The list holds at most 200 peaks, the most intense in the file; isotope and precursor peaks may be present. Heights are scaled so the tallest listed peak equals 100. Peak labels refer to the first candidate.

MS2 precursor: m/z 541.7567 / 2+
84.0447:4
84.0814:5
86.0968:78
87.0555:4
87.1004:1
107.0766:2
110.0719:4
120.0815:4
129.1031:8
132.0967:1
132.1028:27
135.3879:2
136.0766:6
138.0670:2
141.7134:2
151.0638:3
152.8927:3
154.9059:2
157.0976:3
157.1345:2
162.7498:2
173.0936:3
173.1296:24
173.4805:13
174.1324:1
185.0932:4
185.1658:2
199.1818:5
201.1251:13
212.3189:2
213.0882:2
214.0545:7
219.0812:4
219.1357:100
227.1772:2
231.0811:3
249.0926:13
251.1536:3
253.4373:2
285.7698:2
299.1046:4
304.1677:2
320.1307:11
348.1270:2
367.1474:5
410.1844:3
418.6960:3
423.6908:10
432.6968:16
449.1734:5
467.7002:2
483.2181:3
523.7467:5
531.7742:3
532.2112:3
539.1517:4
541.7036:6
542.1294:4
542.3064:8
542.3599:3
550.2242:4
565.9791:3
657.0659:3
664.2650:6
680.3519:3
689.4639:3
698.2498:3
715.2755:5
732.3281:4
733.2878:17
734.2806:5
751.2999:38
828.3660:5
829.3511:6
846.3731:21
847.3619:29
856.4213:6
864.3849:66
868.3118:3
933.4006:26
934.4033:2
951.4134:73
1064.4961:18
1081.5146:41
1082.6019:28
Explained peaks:
* 132.10 = y1 +L
* 219.14 = y2 +S
* 249.09 = b2 +TM[Oxidation]
* 320.13 = b3 +A
* 449.17 = b4 +E
* 550.22 = b5 +T
* 664.27 = b6 +N
* 751.30 = b7 +S
* 864.38 = b8 +I
* 951.41 = b9 +S
* 201.13 = y2-H2O
* 185.09 = b2-CH4SO
* 231.08 = b2-H2O
* 532.21 = b5-H2O
* 733.29 = b7-H2O
* 846.37 = b8-H2O
* 847.36 = b8-NH3
* 933.40 = b9-H2O
* 219.08 = internal M[Oxidation]A
* 348.13 = internal M[Oxidation]AE
* 84.04 = imm(E-H2O)
* 86.10 = imm(L/I)
* 87.06 = imm(N)
* 87.10 = imm(L/I) isotope
* 934.40 = b9-H2O isotope
Match: TM[Oxidation]AETNSISL
Posterior probability: 0.99
Competing matches: none in contention
Error: +2.5 ppm
Matched intensity: 62%
Order not shown by the fragments: T1-M2

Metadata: Origin (species): Homo sapiens. Conditions of this sample: run type: fraction series; strain: SK-N-MC expressing HLA-A*02:01; material: cells; health: Ewing sarcoma; treatment: untreated; extract: HLA class I peptides (bb7.2 immunoprecipitation); fraction: 8. The analysis was done without digesting the sample with a protease. Acquisition instrument: Orbitrap Fusion.